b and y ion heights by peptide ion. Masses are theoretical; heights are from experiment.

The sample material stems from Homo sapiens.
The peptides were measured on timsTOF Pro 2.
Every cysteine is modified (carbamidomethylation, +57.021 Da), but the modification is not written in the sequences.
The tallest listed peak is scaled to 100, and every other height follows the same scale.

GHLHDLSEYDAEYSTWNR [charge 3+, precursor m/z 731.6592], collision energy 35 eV
280.632 : 54.98 "b5^2"; 289.162 : 32.15 "y2"; 380.690 : 50.73 "b7^2"; 413.696 : 33.57 "y6^2"; 445.212 : 45.00 "b8^2"; 445.231 : 29.30 "b4"; 475.241 : 27.86 "y3"; 478.217 : 37.13 "y7^2"
526.743 : 50.73 "b9^2"; 560.258 : 40.72 "b5"; 571.249 : 37.13 "y9^2"; 576.289 : 32.15 "y4"; 584.257 : 100.00 "b10^2"; 619.775 : 99.27 "b11^2"; 663.321 : 76.42 "y5"; 673.342 : 35.72 "b6"
684.297 : 32.86 "b12^2"; 717.302 : 34.28 "y11^2"; 760.374 : 15.00 "b7"; 809.344 : 34.28 "b14^2"; 826.384 : 19.29 "y6"; 889.416 : 7.86 "b8"; 955.427 : 20.00 "y7"; 1052.480 : 20.00 "b9"
1141.491 : 7.14 "y9"

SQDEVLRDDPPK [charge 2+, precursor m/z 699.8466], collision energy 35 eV
244.166 : 29.69 "y2"; 331.125 : 9.68 "b3"; 341.218 : 100.00 "y3"; 456.245 : 30.96 "y4"; 460.167 : 20.64 "b4"; 559.236 : 18.07 "b5"; 828.421 : 6.45 "b7"; 943.448 : 16.13 "b8"
1058.475 : 31.62 "b9"; 1155.528 : 8.39 "b10"

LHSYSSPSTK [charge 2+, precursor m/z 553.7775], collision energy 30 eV
251.150 : 80.66 "b2"; 335.193 : 54.54 "y3"; 338.182 : 27.27 "b3"; 432.245 : 100.00 "y4"; 501.246 : 23.86 "b4"; 519.277 : 65.92 "y5"; 588.278 : 56.84 "b5"; 606.309 : 11.36 "y6"
675.310 : 36.35 "b6"; 769.373 : 13.64 "y7"; 772.362 : 11.36 "b7"; 856.405 : 62.50 "y8"; 859.394 : 42.04 "b8"; 993.464 : 15.91 "y9"

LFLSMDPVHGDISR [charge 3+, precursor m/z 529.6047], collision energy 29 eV
261.160 : 52.88 "b2"; 342.675 : 56.84 "y6^2"; 374.244 : 29.08 "b3"; 375.235 : 29.96 "y3"; 392.209 : 26.88 "y7^2"; 440.735 : 62.55 "y8^2"; 490.262 : 4.85 "y4"; 498.249 : 65.19 "y9^2"
547.283 : 51.56 "y5"; 549.276 : 20.26 "b10^2"; 563.769 : 47.14 "y10^2"; 592.316 : 11.90 "b5"; 607.285 : 100.00 "y11^2"; 663.332 : 12.34 "b12^2"; 663.827 : 51.56 "y12^2"; 684.342 : 48.90 "y6"
737.361 : 4.85 "y13^2"; 783.411 : 26.88 "y7"; 880.464 : 52.44 "y8"; 995.490 : 23.79 "y9"; 1126.531 : 11.46 "y10"; 1213.563 : 4.41 "y11"

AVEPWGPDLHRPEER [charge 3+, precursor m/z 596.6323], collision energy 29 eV
300.155 : 13.83 "b3"; 304.162 : 19.68 "y2"; 343.683 : 20.21 "y5^2"; 412.212 : 6.38 "y6^2"; 468.754 : 18.09 "y7^2"; 526.268 : 17.29 "y8^2"; 530.257 : 6.65 "y4"; 574.794 : 16.76 "y9^2"
603.305 : 51.86 "y10^2"; 640.309 : 10.11 "b6"; 696.344 : 48.14 "y11^2"; 744.871 : 100.00 "y12^2"; 807.389 : 5.85 "b14^2"; 809.392 : 28.98 "y13^2"; 852.389 : 5.32 "b8"; 936.501 : 2.66 "y7"

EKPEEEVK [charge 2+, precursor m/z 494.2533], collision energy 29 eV
258.145 : 30.59 "b2"; 375.224 : 29.10 "y3"; 484.240 : 48.51 "b4"; 504.266 : 46.26 "y4"; 633.309 : 26.12 "y5"; 730.362 : 100.00 "y6"; 742.325 : 16.42 "b6"; 841.394 : 20.15 "b7"
858.457 : 8.95 "y7"